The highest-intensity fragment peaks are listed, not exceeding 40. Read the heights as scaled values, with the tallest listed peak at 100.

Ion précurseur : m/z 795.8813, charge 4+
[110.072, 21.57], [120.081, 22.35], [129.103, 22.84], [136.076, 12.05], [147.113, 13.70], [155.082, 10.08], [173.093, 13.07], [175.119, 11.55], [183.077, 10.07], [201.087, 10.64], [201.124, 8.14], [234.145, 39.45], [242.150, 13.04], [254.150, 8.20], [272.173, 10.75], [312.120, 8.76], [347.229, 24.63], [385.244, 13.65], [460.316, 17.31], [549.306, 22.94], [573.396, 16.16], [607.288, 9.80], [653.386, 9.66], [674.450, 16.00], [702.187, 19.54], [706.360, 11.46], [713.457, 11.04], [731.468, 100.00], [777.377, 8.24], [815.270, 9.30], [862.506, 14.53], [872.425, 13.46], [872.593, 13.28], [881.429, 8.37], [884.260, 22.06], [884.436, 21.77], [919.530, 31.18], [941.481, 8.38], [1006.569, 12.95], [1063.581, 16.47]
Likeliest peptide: (ac)-ENC(cam)DC(cam)LQGFQLTHSLGGGTGSGMGTLLISK
Confidence: very likely, 90%
Not ruled out: none found
Modified residues: acetylation on the N-terminus, carbamidomethylation on C3 and carbamidomethylation on C5; Elemental formula: C132H214N38O47S3; Calculated mass: 3179.4686 Da; Precursor error: +8.6 ppm; Bond coverage: 11 of 29; Protein match: Tubulin beta-3 chain (TUBB3, Q13509); Location: 125-154; Measured neutral mass: 3179.496 Da; Residues the ladder does not order: E1-T19
Peak annotations:
147.11: y1
234.15: y2
347.23: y3
460.32: y4
573.40: y5
674.45: y6
731.47: y7
862.51: y8
919.53: y9
1006.57: y10
1063.58: y11
129.10: y1-H2O
713.46: y7-H2O
201.12: internal SL
242.15: internal LQ
385.24: internal GTLL
110.07: Imm-H
120.08: Imm-F

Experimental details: Organism: Homo sapiens. MS/MS fragmentation: HCD.